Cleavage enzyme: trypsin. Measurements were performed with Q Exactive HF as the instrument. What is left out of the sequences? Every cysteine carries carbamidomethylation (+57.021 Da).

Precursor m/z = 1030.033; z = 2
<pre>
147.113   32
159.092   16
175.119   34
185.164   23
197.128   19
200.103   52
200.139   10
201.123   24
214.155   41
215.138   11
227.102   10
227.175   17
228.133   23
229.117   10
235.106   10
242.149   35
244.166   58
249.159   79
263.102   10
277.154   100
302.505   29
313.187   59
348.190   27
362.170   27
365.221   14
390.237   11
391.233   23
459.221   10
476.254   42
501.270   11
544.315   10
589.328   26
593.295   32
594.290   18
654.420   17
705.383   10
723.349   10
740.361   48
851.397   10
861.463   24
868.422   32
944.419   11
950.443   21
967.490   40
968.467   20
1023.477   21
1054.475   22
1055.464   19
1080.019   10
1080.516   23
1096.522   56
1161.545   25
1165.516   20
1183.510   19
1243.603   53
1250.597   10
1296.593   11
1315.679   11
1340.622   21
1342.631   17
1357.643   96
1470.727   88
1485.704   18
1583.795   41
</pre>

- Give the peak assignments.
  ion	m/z
y1 +K	147.113
y2 +P	244.166
y3 +F	391.233
y5 +SD	593.295
y6 +F	740.361
y7 +Q	868.422
y8 +V	967.490
y9 +E	1096.522
y10 +F	1243.603
y11 +N	1357.643
y12 +L	1470.727
y13 +L	1583.795
b2 +YL	277.154
b3 +A	348.190
b4 +Q	476.254
b5 +L	589.328
y6-NH3	723.349
y7-NH3	851.397
y8-NH3	950.443
y11-NH3	1340.622
b4-NH3	459.221
a2	249.159
internal AQ	200.103
internal LN-CO	200.139
internal EV-CO	201.123
internal QL-CO	214.155
internal LL	227.175
internal LN	228.133
internal EV	229.117
internal FS	235.106
internal QL	242.149
internal DF	263.102
internal LAQ	313.187

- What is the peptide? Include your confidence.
    YLAQLLNFEVQFSDFPK [0.99]

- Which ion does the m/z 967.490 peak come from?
  m/z: 967.490 | Ion: y8 | Description: the last 8 residues (VQFSDFPK), charge 1+

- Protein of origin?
  DRBM domain-containing protein (A0A7M7QEL7), residues 707 to 723 (not unique: other genes encoding it, 1).

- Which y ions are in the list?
  y1, y2, y3, y5, y6, y7, y8, y9, y10, y11, y12 and y13.

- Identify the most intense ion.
  m/z 277.154 represents b2, namely the first 2 residues (YL), charge 1+.